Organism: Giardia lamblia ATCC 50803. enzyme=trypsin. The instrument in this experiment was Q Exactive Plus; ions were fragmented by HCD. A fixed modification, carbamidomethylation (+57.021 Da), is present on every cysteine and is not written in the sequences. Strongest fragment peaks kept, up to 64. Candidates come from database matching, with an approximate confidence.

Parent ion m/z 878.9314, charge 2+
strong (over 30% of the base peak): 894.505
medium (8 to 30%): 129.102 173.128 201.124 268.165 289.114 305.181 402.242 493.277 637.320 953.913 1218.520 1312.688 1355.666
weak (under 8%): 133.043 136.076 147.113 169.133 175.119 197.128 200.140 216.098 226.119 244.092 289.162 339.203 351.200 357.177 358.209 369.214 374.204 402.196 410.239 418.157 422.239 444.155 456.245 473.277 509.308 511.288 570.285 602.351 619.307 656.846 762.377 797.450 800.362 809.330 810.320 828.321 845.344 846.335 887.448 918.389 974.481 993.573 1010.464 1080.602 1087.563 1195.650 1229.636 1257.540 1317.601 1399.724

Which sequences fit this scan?
SSNICDSVPPVQAPSAK (0.99)

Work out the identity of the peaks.
mz,ion
147.11,y1
305.18,y3
402.24,y4
473.28,y5
797.45,y8
894.51,y9
993.57,y10
1080.60,y11
1195.65,y12
1355.67,y13
289.11,b3
402.20,b4
129.10,y1-18
200.14,y2-18
201.12,y2-17
456.25,y5-17
845.34,b8-18
846.34,b8-17
374.20,a4
422.24,int. PPVQ
493.28,int. PPVQA
133.04,imm(C(cam))

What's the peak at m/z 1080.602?
mz=1080.602; ion=y11; description=the last 11 residues (SVPPVQAPSAK), charge 1+

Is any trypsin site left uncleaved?
Missed cleavages: none.

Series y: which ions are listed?
y1, y3, y4, y5, y8, y9, y10, y11, y12 and y13.

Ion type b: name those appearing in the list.
b3 and b4.